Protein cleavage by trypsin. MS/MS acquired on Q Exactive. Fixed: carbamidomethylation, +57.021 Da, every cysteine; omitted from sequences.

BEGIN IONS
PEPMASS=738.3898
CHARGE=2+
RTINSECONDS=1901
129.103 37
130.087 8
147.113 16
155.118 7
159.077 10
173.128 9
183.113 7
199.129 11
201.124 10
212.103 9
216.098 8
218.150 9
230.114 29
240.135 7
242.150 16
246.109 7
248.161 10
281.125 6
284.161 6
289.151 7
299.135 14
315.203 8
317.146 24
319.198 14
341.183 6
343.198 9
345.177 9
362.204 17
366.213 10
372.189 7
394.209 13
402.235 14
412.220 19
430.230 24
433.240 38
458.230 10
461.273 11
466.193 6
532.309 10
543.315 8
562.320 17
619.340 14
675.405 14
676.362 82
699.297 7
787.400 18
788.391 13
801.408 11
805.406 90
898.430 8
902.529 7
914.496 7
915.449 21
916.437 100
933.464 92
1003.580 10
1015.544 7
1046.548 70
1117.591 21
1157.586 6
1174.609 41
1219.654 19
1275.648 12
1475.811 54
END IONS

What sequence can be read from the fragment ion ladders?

Precursor neutral mass is 1474.765 Da (m/z 738.3898, charge state 2+).

y series, C-terminal end first, starting from the mass of water plus a proton (19.018):
y1 147.113: +128.095 = K
y2 218.150: +71.037 = A
y3 319.198: +101.048 = T
y4 433.240: +114.042 = N
y5 532.309: +99.069 = V
y6 619.340: +87.031 = S
y7 676.362: +57.022 = G
y8 805.406: +129.044 = E
y9 933.464: +128.058 = Q
y10 1046.548: +113.084 = L/I
y11 1117.591: +71.043 = A
y12 1174.609: +57.018 = G
y13 1275.648: +101.039 = T
What is left from the last y ion to MH+: 200.12 = a gap that may be L/I + S, or T + V (this step gives no order)

b series, read from the N-terminus, beginning at a proton (1.007):
b2 201.124: +200.117 = a gap that may be L/I + S, or T + V (this step gives no order)
b ion 430.230: +229.106 = a gap that may be Q + T (this step gives no order)
b ion 543.315: +113.085 = L/I
b ion 1157.586: +614.271 = an unread stretch
MH+ less water exceeds the last b ion by 300.18, corresponding to an unread stretch

From these steps alone: [gap 200.117]TGALQEGSVNTAK. L is written for L/I.

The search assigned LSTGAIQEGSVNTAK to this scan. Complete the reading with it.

200.117: LS, 200.116 by calculation
Calculated mass 1474.763 Da; observed 1474.765 Da.

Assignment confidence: 99%
What each peak is: 147.113: y1, 218.150: y2, 319.198: y3, 433.240: y4, 532.309: y5, 619.340: y6, 676.362: y7, 805.406: y8, 933.464: y9, 1046.548: y10, 1117.591: y11, 1174.609: y12, 1275.648: y13, 201.124: b2, 430.230: b5, 543.315: b6, 1157.586: b12, 129.103: y1-18, 130.087: y1-17, 787.400: y8-18, 915.449: y9-18, 916.437: y9-17, 458.230: y9-18^2, 183.113: b2-18, 284.161: b3-18, 341.183: b4-18, 412.220: b5-18, 173.128: a2, 402.235: a5, 159.077: int. TG, 212.103: int. TGA-18, 216.098: int. NT, 230.114: int. TGA, 242.150: int. IQ, 246.109: int. STG, 317.146: int. STGA, 343.198: int. TGAI